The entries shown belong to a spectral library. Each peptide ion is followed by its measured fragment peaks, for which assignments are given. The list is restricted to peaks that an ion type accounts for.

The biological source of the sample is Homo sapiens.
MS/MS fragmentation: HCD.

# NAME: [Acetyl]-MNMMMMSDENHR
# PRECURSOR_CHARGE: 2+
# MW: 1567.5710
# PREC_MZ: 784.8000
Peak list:
• 110.07 | 0.223 <H immonium>
• 146.06 | 0.079 <a1>
• 174.06 | 0.323 <b1>
• 175.12 | 0.251 <y1>
• 288.10 | 1.000 <b2>
• 391.15 | 0.196 <a3>
• 419.14 | 0.635 <b3>
• 550.18 | 0.300 <b4>
• 555.27 | 0.228 <y4>
• 670.29 | 0.186 <y5>
• 757.32 | 0.516 <y6>
• 888.36 | 0.658 <y7>
• 1019.40 | 0.776 <y8>
• 1150.45 | 0.512 <y9>
END
Probability: 0.90

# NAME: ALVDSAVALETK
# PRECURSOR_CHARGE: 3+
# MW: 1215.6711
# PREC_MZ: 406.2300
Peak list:
• 129.10 | 0.605 <y1-H2O>
• 130.09 | 0.219 <y1-NH3>
• 143.12 | 0.091 <internal AV-CO>
• 147.11 | 0.327 <y1>
• 157.13 | 0.772 <a2>
• 171.11 | 0.060 <internal AV>
• 185.13 | 0.501 <b2>
• 187.11 | 0.078 <internal VD-CO>
• 215.10 | 0.087 <internal VD>
• 215.14 | 0.215 <internal LE-CO>
• 230.15 | 0.103 <y2-H2O>
• 243.13 | 0.181 <internal LE>
• 248.16 | 0.675 <y2>
• 256.09 | 0.138 <internal DSA-H2O>
• 258.15 | 0.125 <internal SAV>
• 274.10 | 0.103 <internal DSA>
• 284.12 | 0.068 <internal VDS-H2O>
• 284.20 | 0.073 <b3>
• 302.13 | 0.084 <internal VDS>
• 314.17 | 0.078 <internal ALE>
• 328.19 | 0.060 <internal LVD>
• 359.19 | 0.370 <y3-H2O>
• 373.17 | 0.090 <internal VDSA>
• 377.20 | 0.246 <y3>
• 415.22 | 0.061 <internal LVDS>
• 486.26 | 0.094 <b5>
• 490.29 | 0.450 <y4>
• 539.28 | 0.091 <b6-H2O>
• 557.30 | 0.232 <b6>
• 561.32 | 1.000 <y5>
• 660.39 | 0.216 <y6>
• 818.47 | 0.111 <y8>
• 933.49 | 0.085 <y9>
END
Probability: 0.99

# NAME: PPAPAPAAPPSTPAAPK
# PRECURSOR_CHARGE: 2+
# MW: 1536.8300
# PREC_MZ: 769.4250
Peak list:
• 129.10 | 0.271 <y1-H2O>
• 130.09 | 0.102 <y1-NH3>
• 141.10 | 0.172 <internal PA-CO>
• 147.11 | 0.190 <y1>
• 169.10 | 0.388 <internal PA>
• 181.10 | 0.095 <internal TP-H2O>
• 195.11 | 0.167 <b2>
• 199.11 | 0.077 <internal TP>
• 226.16 | 0.299 <y2-H2O>
• 240.13 | 0.317 <internal APA>
• 244.17 | 1.000 <y2>
• 266.15 | 0.461 <b3>
• 315.20 | 0.220 <y3>
• 337.19 | 0.239 <internal PAPA>
• 363.20 | 0.122 <b4>
• 383.19 | 0.042 <internal PPST>
• 406.25 | 0.185 <a5>
• 408.23 | 0.142 <internal PAPAA>
• 433.25 | 0.094 <y9^2+>
• 434.24 | 0.329 <b5>
• 454.23 | 0.039 <internal PSTPA>
• 483.29 | 0.629 <y5>
• 505.28 | 0.093 <internal PAPAPA>
• 525.27 | 0.232 <internal PSTPAA>
• 551.28 | 0.077 <internal PPSTPA>
• 552.81 | 0.084 <y12^2+>
• 584.34 | 0.077 <y6>
• 602.33 | 0.082 <b7>
• 645.37 | 0.177 <a8>
• 673.37 | 0.722 <b8>
• 865.48 | 0.613 <y9>
• 936.51 | 0.146 <y10>
• 1037.55 | 0.161 <b12-H2O>
• 1055.56 | 0.222 <b12>
• 1104.60 | 0.250 <y12>
• 1272.70 | 0.157 <y14>
• 1294.68 | 0.252 <b15>
• 1343.74 | 0.040 <y15>
END
Probability: 0.99